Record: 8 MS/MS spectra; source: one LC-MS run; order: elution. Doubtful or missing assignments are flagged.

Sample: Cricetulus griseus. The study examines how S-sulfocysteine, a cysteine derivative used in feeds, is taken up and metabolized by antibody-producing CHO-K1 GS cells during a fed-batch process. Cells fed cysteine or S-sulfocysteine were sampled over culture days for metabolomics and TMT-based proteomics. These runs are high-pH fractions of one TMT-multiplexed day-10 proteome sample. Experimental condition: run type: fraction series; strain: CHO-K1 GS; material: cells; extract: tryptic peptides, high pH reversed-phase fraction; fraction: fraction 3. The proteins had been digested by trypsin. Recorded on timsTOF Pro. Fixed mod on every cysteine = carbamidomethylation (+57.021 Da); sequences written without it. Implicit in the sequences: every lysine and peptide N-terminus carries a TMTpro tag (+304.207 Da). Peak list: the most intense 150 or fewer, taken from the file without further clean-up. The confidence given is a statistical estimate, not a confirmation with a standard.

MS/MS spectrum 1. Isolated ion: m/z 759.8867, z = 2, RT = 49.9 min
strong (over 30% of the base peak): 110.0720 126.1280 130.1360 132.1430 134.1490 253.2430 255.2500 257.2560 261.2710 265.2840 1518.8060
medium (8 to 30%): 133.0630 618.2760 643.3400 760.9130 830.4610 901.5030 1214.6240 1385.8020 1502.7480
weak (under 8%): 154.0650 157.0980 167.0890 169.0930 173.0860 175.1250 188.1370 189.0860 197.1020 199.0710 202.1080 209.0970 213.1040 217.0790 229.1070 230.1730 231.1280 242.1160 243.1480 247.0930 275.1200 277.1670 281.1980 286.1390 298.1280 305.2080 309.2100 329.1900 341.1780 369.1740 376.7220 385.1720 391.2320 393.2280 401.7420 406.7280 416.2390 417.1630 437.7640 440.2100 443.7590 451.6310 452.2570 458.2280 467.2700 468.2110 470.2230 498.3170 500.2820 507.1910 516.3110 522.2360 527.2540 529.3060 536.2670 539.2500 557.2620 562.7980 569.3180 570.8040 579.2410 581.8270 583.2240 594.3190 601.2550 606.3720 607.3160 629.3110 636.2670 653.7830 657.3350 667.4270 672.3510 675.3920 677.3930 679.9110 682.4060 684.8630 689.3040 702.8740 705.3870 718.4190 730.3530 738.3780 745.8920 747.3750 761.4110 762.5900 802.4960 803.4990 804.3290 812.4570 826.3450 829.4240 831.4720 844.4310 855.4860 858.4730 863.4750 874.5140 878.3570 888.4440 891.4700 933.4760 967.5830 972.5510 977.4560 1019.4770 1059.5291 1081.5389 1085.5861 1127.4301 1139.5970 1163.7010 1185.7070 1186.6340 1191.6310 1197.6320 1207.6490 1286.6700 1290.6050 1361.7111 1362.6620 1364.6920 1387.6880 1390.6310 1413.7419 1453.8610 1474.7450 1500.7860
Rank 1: TLSSHAPSEATN
ID confidence: 0.99
Interpreted peaks: 110.0720 (imm H) | 126.1280 (reporter) | 130.1360 (reporter) | 132.1430 (reporter) | 134.1490 (reporter) | 217.0790 (y2-NH3+) | 385.1720 (internal APSE) | 417.1630 (y4-NH3+) | 557.2620 (y11++) | 601.2550 (y6-NH3+) | 606.3720 (b3+) | 618.2760 (y6+) | 643.3400 (b10++) | 675.3920 (b4-H2O+) | 684.8630 (b11-H2O++) | 689.3040 (y7+) | 812.4570 (b5-H2O+) | 830.4610 (b5+) | 831.4720 (b5+ isotope) | 901.5030 (b6+) | 1085.5861 (b8+) | 1186.6340 (a9+) | 1214.6240 (b9+)

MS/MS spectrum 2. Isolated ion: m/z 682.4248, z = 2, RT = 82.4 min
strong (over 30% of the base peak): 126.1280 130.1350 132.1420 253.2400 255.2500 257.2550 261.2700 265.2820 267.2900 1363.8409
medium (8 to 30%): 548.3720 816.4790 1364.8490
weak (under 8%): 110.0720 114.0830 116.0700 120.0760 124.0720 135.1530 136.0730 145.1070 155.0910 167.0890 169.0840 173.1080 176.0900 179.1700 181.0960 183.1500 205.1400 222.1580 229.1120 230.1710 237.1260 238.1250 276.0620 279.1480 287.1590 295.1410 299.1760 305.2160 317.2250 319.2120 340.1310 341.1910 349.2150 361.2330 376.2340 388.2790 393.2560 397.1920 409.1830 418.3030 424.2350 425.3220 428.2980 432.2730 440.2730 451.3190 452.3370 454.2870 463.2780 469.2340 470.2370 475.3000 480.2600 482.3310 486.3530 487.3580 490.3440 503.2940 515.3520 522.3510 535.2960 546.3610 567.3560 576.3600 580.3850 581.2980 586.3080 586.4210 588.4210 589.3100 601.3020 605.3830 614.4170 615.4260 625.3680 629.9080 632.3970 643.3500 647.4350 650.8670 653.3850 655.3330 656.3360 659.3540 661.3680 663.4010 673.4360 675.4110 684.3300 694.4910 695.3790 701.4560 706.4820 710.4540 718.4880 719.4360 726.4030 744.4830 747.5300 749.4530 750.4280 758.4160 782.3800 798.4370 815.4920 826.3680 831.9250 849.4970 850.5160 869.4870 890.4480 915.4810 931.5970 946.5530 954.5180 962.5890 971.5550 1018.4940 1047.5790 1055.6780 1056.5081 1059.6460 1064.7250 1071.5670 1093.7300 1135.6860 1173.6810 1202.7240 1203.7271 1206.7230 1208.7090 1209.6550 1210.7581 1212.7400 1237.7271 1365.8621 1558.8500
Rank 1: PLVSDPK
ID confidence: 0.60
Interpreted peaks: 126.1280 (reporter) | 130.1350 (reporter) | 132.1420 (reporter) | 135.1530 (reporter) | 305.2160 (whole tag) | 451.3190 (y1+) | 487.3580 (a2+) | 515.3520 (b2+) | 548.3720 (y2+) | 586.4210 (a3+) | 614.4170 (b3+) | 615.4260 (b3+ isotope) | 663.4010 (y3+) | 701.4560 (b4+) | 750.4280 (y4+) | 816.4790 (b5+) | 849.4970 (y5+) | 962.5890 (y6+) | 1363.8409 (p+) | 1364.8490 (p+ isotope) | 1365.8621 (p+ 2nd isotope)

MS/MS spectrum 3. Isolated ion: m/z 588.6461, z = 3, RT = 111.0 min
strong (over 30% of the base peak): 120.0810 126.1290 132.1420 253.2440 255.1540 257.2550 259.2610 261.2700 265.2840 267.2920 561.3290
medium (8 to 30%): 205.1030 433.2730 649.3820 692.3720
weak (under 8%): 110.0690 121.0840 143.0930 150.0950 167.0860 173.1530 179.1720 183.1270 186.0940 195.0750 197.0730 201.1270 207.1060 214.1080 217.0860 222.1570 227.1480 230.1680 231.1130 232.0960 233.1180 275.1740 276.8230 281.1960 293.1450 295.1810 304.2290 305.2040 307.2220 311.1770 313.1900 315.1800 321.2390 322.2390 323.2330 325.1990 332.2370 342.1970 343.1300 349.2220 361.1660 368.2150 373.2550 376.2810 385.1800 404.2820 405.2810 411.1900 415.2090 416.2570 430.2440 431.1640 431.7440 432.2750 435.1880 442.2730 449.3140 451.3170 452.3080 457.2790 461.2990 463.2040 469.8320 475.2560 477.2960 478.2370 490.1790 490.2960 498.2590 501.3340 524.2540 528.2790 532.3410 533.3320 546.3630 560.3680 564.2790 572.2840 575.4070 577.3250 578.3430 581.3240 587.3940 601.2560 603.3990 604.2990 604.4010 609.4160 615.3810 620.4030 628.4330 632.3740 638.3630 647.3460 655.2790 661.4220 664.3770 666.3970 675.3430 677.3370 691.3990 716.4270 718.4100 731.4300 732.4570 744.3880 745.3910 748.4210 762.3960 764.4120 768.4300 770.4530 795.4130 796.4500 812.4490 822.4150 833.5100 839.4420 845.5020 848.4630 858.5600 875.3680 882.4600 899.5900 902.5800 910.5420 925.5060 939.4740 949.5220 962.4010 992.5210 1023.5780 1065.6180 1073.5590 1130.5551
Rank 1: QQMFEFDT[Dehydrated]K
ID confidence: 0.60
Other candidates: QQMFEFD[Dehydrated]TK (confidence 0.30)
The doubt is over which residue is modified.
Interpreted peaks, assuming the first: 120.0810 (imm F) | 121.0840 (imm F isotope) | 126.1290 (reporter) | 132.1420 (reporter) | 325.1990 (y3++) | 405.2810 (a1+) | 433.2730 (b1+) | 451.3170 (y1+) | 528.2790 (y6-NH3++) | 533.3320 (a2+) | 561.3290 (b2+) | 649.3820 (y3+) | 664.3770 (a3+) | 675.3430 (b3-NH3+) | 692.3720 (b3+) | 796.4500 (y4+) | 822.4150 (b4-NH3+) | 839.4420 (b4+) | 925.5060 (y5+)

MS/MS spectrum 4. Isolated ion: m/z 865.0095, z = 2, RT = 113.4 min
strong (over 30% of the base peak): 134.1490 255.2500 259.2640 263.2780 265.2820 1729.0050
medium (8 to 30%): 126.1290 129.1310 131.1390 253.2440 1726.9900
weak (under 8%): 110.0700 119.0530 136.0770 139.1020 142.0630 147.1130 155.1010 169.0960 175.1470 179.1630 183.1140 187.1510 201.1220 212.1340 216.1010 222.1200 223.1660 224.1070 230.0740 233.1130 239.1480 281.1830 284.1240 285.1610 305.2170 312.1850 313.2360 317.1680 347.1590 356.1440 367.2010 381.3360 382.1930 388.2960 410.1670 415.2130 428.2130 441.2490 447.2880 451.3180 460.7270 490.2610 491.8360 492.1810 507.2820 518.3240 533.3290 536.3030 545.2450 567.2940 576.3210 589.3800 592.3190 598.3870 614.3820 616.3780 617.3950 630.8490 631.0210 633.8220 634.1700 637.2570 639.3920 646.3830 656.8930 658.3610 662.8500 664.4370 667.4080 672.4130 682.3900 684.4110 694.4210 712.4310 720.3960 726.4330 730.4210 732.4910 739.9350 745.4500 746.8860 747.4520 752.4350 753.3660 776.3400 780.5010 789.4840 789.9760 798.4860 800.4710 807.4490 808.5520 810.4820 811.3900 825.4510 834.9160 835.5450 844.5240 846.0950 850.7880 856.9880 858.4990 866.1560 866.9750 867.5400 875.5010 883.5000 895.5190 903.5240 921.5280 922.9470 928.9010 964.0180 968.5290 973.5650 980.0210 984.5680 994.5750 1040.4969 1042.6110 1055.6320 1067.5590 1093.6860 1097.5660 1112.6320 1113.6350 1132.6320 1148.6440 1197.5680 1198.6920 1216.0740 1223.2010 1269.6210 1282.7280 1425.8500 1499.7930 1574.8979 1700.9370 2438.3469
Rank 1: AAAVGAVEASFK
ID confidence: 0.85
Interpreted peaks: 126.1290 (reporter) | 129.1310 (reporter) | 131.1390 (reporter) | 134.1490 (reporter) | 305.2170 (whole tag) | 447.2880 (b2+) | 451.3180 (y1+) | 518.3240 (b3+) | 598.3870 (y2+) | 617.3950 (b4+) | 667.4080 (y3-H2O+) | 745.4500 (b6+) | 844.5240 (b7+) | 973.5650 (b8+) | 984.5680 (y6+) | 1112.6320 (y8+) | 1113.6350 (y8+ isotope) | 1282.7280 (y10+) | 1729.0050 (p+)

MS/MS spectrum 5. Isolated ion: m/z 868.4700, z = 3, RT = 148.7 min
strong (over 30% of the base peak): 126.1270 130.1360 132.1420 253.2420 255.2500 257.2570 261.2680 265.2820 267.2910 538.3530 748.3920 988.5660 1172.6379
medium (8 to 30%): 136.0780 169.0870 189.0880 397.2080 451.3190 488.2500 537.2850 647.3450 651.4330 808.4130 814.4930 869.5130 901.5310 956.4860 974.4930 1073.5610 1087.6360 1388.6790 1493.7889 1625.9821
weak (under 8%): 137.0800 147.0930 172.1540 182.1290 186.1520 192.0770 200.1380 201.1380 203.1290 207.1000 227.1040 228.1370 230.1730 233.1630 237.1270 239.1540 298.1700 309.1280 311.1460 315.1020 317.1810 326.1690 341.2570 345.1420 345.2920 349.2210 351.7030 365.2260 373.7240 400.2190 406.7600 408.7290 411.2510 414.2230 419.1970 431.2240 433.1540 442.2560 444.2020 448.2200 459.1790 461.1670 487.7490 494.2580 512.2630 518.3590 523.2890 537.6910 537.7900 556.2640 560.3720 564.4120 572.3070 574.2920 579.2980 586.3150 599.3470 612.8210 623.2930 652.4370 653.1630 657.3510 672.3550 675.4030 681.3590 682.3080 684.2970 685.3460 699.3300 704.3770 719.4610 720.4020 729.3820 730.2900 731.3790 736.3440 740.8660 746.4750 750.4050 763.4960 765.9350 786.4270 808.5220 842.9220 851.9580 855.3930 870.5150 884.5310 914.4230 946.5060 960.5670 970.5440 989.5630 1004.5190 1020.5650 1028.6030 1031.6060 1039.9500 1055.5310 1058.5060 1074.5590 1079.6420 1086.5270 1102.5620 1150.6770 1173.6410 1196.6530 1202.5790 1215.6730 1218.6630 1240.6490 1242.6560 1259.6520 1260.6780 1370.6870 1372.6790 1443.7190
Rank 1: PNMTPEVVSEQVSSYLSK
ID confidence: 0.99
Interpreted peaks: 126.1270 (reporter) | 130.1360 (reporter) | 132.1420 (reporter) | 136.0780 (imm Y) | 137.0800 (imm Y isotope) | 326.1690 (internal PEV) | 345.1420 (internal SEQ) | 442.2560 (y5-H2O++) | 451.3190 (y1+) | 538.3530 (y2+) | 599.3470 (y8-H2O++) | 647.3450 (b3+) | 651.4330 (y3+) | 652.4370 (y3+ isotope) | 720.4020 (a4+) | 731.3790 (b4-NH3+) | 748.3920 (b4+) | 814.4930 (y4+) | 901.5310 (y5+) | 956.4860 (b6-H2O+) | 970.5440 (y6-H2O+) | 974.4930 (b6+) | 988.5660 (y6+) | 989.5630 (y6+ isotope) | 1055.5310 (b7-H2O+) | 1073.5610 (b7+) | 1074.5590 (b7+ isotope) | 1087.6360 (y7+) | 1172.6379 (b8+) | 1173.6410 (b8+ isotope) | 1215.6730 (y8+) | 1242.6560 (b9-NH3+) | 1259.6520 (b9+) | 1370.6870 (b10-H2O+) | 1388.6790 (b10+)

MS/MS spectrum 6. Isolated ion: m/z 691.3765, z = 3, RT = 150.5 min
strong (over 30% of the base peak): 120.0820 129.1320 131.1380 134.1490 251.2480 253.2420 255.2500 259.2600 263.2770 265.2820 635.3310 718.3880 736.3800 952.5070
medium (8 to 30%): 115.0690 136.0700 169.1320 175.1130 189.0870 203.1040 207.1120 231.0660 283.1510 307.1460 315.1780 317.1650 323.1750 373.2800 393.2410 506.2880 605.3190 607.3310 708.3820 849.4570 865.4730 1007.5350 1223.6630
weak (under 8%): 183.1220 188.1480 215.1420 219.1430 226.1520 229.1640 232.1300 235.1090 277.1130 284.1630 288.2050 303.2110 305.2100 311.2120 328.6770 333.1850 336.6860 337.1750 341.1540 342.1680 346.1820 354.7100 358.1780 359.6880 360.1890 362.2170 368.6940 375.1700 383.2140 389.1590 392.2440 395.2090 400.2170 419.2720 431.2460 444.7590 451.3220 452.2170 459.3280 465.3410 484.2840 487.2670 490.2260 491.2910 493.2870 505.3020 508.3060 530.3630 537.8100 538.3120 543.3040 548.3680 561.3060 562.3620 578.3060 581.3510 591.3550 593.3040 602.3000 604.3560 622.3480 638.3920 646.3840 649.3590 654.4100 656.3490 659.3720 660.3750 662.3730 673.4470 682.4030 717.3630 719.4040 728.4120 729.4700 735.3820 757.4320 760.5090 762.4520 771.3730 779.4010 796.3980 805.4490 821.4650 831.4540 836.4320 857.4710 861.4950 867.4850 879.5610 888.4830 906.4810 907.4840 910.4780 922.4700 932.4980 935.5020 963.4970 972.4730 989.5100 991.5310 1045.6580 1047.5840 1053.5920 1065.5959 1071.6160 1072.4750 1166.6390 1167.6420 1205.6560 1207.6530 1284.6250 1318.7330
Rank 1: SNETIGTLSFLTSEIR
ID confidence: 0.99
Interpreted peaks: 120.0820 (imm F) | 129.1320 (reporter) | 131.1380 (reporter) | 134.1490 (reporter) | 288.2050 (y2+) | 392.2440 (b1+) | 400.2170 (y3-NH3+) | 506.2880 (b2+) | 605.3190 (y5+) | 607.3310 (a3+) | 635.3310 (b3+) | 708.3820 (a4+) | 719.4040 (y13++) | 736.3800 (b4+) | 821.4650 (a5+) | 831.4540 (b5-H2O+) | 849.4570 (b5+) | 865.4730 (y7+) | 888.4830 (b6-H2O+) | 906.4810 (b6+) | 907.4840 (b6+ isotope) | 952.5070 (y8+) | 989.5100 (b7-H2O+) | 1007.5350 (b7+) | 1047.5840 (y9-H2O+) | 1065.5959 (y9+) | 1166.6390 (y10+) | 1167.6420 (y10+ isotope) | 1205.6560 (y11-H2O+) | 1207.6530 (b9+) | 1223.6630 (y11+) | 1318.7330 (y12-H2O+)

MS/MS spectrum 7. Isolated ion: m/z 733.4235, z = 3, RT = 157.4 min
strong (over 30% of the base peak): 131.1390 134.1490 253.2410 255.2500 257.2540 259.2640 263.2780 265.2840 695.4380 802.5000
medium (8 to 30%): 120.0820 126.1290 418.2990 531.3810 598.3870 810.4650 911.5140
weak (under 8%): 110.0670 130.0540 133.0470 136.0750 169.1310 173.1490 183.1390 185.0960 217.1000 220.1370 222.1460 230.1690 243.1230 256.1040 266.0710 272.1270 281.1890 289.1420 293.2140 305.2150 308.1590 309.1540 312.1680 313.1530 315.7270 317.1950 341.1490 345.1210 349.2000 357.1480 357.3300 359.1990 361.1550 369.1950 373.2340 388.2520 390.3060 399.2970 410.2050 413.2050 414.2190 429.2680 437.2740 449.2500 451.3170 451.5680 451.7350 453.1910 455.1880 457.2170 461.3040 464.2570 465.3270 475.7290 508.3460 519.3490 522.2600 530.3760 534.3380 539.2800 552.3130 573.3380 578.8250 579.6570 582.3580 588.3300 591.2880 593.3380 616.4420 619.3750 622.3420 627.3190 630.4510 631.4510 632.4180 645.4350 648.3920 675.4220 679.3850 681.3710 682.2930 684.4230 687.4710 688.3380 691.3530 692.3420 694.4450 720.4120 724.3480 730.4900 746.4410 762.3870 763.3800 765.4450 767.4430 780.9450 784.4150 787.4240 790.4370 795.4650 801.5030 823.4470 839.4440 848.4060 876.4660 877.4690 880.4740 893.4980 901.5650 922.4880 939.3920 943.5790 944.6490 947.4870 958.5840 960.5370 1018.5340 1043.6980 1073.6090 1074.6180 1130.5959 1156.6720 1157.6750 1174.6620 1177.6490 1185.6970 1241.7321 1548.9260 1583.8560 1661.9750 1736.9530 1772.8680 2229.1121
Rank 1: ILVGDVGDTITDPFK
ID confidence: 0.99
Interpreted peaks: 120.0820 (imm F) | 126.1290 (reporter) | 131.1390 (reporter) | 134.1490 (reporter) | 305.2150 (whole tag) | 390.3060 (a1+) | 418.2990 (b1+) | 451.3170 (y1+) | 531.3810 (b2+) | 598.3870 (y2+) | 630.4510 (b3+) | 631.4510 (b3+ isotope) | 687.4710 (b4+) | 695.4380 (y3+) | 802.5000 (b5+) | 810.4650 (y4+) | 893.4980 (y5-H2O+) | 901.5650 (b6+) | 911.5140 (y5+) | 958.5840 (b7+) | 1073.6090 (b8+) | 1074.6180 (b8+ isotope) | 1174.6620 (b9+)

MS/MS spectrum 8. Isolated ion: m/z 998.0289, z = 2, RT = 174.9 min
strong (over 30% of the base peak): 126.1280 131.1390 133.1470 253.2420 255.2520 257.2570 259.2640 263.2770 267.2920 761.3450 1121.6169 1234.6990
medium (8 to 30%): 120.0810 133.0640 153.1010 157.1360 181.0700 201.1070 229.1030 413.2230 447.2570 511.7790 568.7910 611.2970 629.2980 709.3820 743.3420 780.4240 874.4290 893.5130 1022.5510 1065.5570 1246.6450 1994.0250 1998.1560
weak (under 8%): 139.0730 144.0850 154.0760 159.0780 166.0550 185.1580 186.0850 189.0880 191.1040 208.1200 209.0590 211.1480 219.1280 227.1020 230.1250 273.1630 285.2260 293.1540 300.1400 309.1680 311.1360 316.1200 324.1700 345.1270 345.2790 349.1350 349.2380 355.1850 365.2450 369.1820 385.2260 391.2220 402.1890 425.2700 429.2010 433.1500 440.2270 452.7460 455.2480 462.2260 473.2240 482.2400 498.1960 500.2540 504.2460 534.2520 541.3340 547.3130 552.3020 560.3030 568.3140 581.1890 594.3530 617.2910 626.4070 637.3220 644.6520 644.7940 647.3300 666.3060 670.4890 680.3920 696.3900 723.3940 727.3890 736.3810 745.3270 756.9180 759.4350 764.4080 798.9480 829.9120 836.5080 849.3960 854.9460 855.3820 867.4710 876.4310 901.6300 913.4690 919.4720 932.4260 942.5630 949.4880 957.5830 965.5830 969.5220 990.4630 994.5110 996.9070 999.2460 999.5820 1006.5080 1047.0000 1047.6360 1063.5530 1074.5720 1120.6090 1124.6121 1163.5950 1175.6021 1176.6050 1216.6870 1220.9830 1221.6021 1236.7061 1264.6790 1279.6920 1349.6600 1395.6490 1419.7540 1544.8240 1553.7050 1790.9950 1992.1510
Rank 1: AFADALEVIPMALSEN
ID confidence: 0.99
Interpreted peaks: 120.0810 (imm F) | 126.1280 (reporter) | 131.1390 (reporter) | 133.1470 (reporter) | 300.1400 (internal PMA) | 349.1350 (y3+) | 413.2230 (internal IPMA) | 429.2010 (internal DALE) | 462.2260 (y4+) | 500.2540 (internal PMALS) | 594.3530 (b3+) | 629.2980 (internal PMALSE) | 709.3820 (b4+) | 743.3420 (y7-H2O+) | 761.3450 (y7+) | 780.4240 (b5+) | 874.4290 (y8+) | 893.5130 (b6+) | 1022.5510 (b7+) | 1121.6169 (b8+) | 1216.6870 (b9-H2O+) | 1234.6990 (b9+)